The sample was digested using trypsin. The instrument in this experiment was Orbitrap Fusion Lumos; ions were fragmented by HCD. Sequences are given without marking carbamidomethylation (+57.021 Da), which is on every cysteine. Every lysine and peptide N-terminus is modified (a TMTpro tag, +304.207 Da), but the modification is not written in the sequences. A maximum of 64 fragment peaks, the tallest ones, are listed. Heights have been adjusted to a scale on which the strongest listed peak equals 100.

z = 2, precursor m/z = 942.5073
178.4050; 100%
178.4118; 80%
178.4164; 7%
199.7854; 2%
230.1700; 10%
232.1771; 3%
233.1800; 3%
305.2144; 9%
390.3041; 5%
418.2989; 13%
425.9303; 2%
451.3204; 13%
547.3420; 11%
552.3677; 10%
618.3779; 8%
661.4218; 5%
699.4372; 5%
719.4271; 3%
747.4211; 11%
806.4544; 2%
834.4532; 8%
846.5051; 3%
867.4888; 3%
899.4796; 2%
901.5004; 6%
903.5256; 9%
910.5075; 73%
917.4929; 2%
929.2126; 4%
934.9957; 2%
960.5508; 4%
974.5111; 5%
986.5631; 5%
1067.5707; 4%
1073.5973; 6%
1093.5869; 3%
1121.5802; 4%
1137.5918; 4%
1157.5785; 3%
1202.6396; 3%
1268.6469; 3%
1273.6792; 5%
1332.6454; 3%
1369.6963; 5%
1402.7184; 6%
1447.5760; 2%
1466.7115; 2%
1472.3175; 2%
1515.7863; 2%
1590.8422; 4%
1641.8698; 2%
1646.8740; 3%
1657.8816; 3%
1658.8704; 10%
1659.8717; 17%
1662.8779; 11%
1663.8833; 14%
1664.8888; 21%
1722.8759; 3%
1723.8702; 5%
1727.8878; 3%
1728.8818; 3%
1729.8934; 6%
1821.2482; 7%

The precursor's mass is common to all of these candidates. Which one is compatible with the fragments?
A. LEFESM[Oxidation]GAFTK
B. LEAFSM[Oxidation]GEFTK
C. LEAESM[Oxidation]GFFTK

Candidate C, LEAESM[Oxidation]GFFTK.

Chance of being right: 0.99
Matched peaks:
305.2144: cleaved tag
390.3041: a1
418.2989: b1
451.3204: y1
547.3420: b2
552.3677: y2
618.3779: b3
699.4372: y3
719.4271: a4
747.4211: b4
806.4544: a5
834.4532: b5
846.5051: y4
903.5256: y5
910.5075: parent-CH4SO(2+)
917.4929: b6-CH4SO
974.5111: b7-CH4SO
986.5631: y6-CH4SO
1073.5973: y7-CH4SO
1121.5802: b8-CH4SO
1137.5918: y7
1202.6396: y8-CH4SO
1268.6469: b9-CH4SO
1273.6792: y9-CH4SO
1332.6454: b9
1369.6963: b10-CH4SO
1402.7184: y10-CH4SO
1466.7115: y10